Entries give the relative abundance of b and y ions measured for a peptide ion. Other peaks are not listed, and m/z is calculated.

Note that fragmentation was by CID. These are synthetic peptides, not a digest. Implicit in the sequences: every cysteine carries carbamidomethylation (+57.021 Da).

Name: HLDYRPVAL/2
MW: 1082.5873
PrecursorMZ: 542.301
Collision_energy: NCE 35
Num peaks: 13
251.150 46 b2
366.177 19 b3
399.260 4 y4
441.235 13 b7++
476.754 28 b8++
529.241 3 b4
555.361 4 y5
685.342 6 b5
718.425 51 y6
833.452 100 y7
881.463 2 b7
946.536 28 y8
952.500 3 b8

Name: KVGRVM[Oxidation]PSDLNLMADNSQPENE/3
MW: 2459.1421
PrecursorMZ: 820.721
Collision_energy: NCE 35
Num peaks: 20
262.103 2 y2
488.199 22 y4
493.758 2 b9++
550.300 2 b10++
607.322 3 b11++
663.864 9 b12++
729.384 12 b13++
764.902 9 b14++
879.437 3 b16++
922.953 5 b17++
932.359 2 y8
986.509 2 b9
986.983 100 b18++
1003.396 4 y9
1035.509 1 b19++
1100.030 17 b20++
1116.997 2 y20++
1134.437 3 y10
1157.052 4 b21++
1166.531 2 y21++

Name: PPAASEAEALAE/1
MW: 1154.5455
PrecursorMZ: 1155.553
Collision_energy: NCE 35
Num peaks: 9
337.187 5 b4
424.219 8 b5
553.262 14 b6
624.299 15 b7
753.341 42 b8
824.378 56 b9
937.463 100 b10
1008.500 66 b11
1058.500 3 y11

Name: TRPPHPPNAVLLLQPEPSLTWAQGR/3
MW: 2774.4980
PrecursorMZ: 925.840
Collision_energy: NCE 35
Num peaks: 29
508.270 3 y9++
534.291 4 b10++
589.320 7 b5
590.833 8 b11++
617.315 2 y5
621.317 9 y11++
647.375 12 b12++
685.347 1 y12++
703.917 25 b13++
718.363 3 y6
767.946 100 b14++
816.473 3 b15++
831.447 1 y7
880.994 13 b16++
1015.532 13 y9
1029.578 2 b19++
1067.574 1 b10
1094.100 5 y20++
1144.575 2 y10
1173.142 2 b21++
1180.659 1 b11
1208.660 1 b22++
1241.627 53 y11
1259.682 2 y23++
1293.743 2 b12
1369.686 6 y12
1406.827 3 b13
1482.770 2 y13
1534.885 6 b14

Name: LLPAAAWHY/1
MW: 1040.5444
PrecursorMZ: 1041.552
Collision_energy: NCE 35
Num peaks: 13
319.140 7 y2
324.228 6 b3
395.265 3 b4
466.302 4 b5
505.219 18 y3
537.340 11 b6
576.257 10 y4
647.294 11 y5
718.331 2 y6
723.419 32 b7
815.383 100 y7
860.478 83 b8
928.468 3 y8

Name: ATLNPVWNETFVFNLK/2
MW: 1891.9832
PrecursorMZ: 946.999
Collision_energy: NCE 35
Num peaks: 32
286.176 1 b3
374.240 11 y3
400.219 15 b4
497.272 7 b5
499.271 4 y8++
521.308 36 y4
556.293 2 y9++
596.340 9 b6
620.377 19 y5
649.332 5 y10++
698.867 8 y11++
747.393 65 y12++
767.445 20 y6
782.420 20 b7
804.414 49 y13++
860.956 18 y14++
868.493 32 y7
896.462 12 b8
911.480 19 y15++
997.535 18 y8
1025.505 13 b9
1111.578 68 y9
1126.553 8 b10
1273.621 8 b11
1297.658 65 y10
1372.690 14 b12
1396.726 14 y11
1493.779 100 y12
1519.758 6 b13
1607.822 10 y13
1633.801 3 b14
1746.885 3 b15

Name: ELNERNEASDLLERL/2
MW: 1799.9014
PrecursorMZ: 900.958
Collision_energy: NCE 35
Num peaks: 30
288.203 7 y2
357.177 2 b3
417.246 4 y3
423.240 7 y7++
458.759 1 y8++
530.330 25 y4
579.755 2 b10++
636.297 2 b11++
642.321 10 b5
643.414 100 y5
658.352 32 y11++
692.839 2 b12++
722.873 4 y12++
756.363 7 b6
757.360 4 b13++
758.441 7 y6
779.895 7 y13++
835.411 74 b14++
836.437 37 y14++
845.473 14 y7
885.406 14 b7
916.510 24 y8
956.443 4 b8
1043.475 5 b9
1045.552 8 y9
1158.502 100 b10
1159.595 48 y10
1271.586 8 b11
1384.670 8 b12
1513.713 11 b13

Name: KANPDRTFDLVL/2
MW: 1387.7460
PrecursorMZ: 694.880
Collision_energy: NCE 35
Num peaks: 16
314.182 1 b3
465.743 2 b8++
523.257 18 b9++
526.262 5 b5
579.799 30 b10++
606.350 2 y5
629.333 100 b11++
630.833 1 y11++
682.363 2 b6
863.499 6 y7
930.479 1 b8
1045.506 5 b9
1075.578 7 y9
1158.590 3 b10
1189.621 3 y10
1260.658 6 y11

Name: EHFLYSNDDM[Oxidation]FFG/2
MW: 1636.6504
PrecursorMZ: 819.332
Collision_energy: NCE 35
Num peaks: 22
267.109 4 b2
370.176 5 y3
414.177 8 b3
517.212 5 y4
527.261 10 b4
561.230 2 b9++
632.238 4 y5
634.748 5 b10++
690.325 47 b5
708.282 45 b11++
747.265 7 y6
777.357 8 b6
781.816 100 b12++
861.308 4 y7
891.400 8 b7
948.340 34 y8
1006.427 6 b8
1111.404 18 y9
1121.453 10 b9
1224.488 2 y10
1268.489 18 b10
1415.557 31 b11

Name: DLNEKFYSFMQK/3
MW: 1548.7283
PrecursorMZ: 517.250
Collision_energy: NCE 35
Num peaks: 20
229.118 8 b2
277.144 2 y4++
320.660 3 y5++
374.187 2 b6++
402.191 7 y6++
406.212 5 y3
455.719 6 b7++
472.204 1 b4
475.726 2 y7++
499.235 6 b8++
539.773 2 y8++
553.280 7 y4
600.299 2 b5
604.294 4 y9++
640.312 15 y5
661.316 100 y10++
702.319 2 b11++
747.367 7 b6
803.376 4 y6
910.430 2 b7

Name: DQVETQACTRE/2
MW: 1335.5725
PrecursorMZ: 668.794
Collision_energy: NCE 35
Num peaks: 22
244.093 21 b2
304.162 9 y2
343.161 15 b3
405.209 12 y3
433.195 15 y7++
472.204 17 b4
497.717 17 y8++
547.251 8 y9++
565.240 29 y4
573.251 28 b5
595.267 60 b10++
611.280 5 y10++
636.277 33 y5
701.310 9 b6
764.336 100 y6
772.347 21 b7
865.383 40 y7
932.378 10 b8
994.426 62 y8
1033.426 7 b9
1093.494 27 y9
1189.527 1 b10

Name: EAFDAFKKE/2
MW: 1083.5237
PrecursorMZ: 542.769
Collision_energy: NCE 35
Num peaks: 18
201.087 3 b2
276.155 9 y2
311.682 3 y5++
369.195 6 y6++
404.250 14 y3
405.195 3 b7++
442.729 21 y7++
463.182 5 b4
469.243 19 b8++
478.248 21 y8++
534.219 100 b5
551.319 6 y4
622.356 22 y5
681.288 4 b6
737.383 18 y6
809.383 3 b7
884.451 9 y7
937.478 4 b8